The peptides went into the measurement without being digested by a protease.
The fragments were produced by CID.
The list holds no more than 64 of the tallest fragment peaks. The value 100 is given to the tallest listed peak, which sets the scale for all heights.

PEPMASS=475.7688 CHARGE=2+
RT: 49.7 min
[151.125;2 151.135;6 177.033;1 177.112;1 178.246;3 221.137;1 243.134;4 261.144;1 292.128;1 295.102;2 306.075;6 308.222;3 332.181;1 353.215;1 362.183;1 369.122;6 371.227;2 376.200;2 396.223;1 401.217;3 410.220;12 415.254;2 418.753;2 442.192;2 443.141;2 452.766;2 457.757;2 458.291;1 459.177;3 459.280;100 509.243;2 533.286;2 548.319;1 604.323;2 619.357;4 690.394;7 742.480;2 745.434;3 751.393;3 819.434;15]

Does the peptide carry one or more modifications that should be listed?
No, nothing to report.

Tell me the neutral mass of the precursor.
949.523 Da = 2 × (m/z − 1.00728).

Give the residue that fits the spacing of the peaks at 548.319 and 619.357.
Gap of 71.038 observed, consistent with residue mass 71.037 for alanine (A).

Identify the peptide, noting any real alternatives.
{"SPLHLAAEL": "99%"}

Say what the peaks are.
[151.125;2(unassigned) 151.135;6(unassigned) 177.033;1(unassigned) 177.112;1(unassigned) 178.246;3(unassigned) 221.137;1(unassigned) 243.134;4(y2-H2O) 261.144;1(y2) 292.128;1(unassigned) 295.102;2(unassigned) 306.075;6(unassigned) 308.222;3(unassigned) 332.181;1(y3) 353.215;1(unassigned) 362.183;1(unassigned) 369.122;6(unassigned) 371.227;2(unassigned) 376.200;2(unassigned) 396.223;1(unassigned) 401.217;3(b8-H2O^2) 410.220;12(b8^2) 415.254;2(unassigned) 418.753;2(unassigned) 442.192;2(unassigned) 443.141;2(unassigned) 452.766;2(unassigned) 457.757;2(unassigned) 458.291;1(unassigned) 459.177;3(unassigned) 459.280;100(unassigned) 509.243;2(unassigned) 533.286;2(unassigned) 548.319;1(b5) 604.323;2(unassigned) 619.357;4(b6) 690.394;7(b7) 742.480;2(unassigned) 745.434;3(unassigned) 751.393;3(unassigned) 819.434;15(b8)]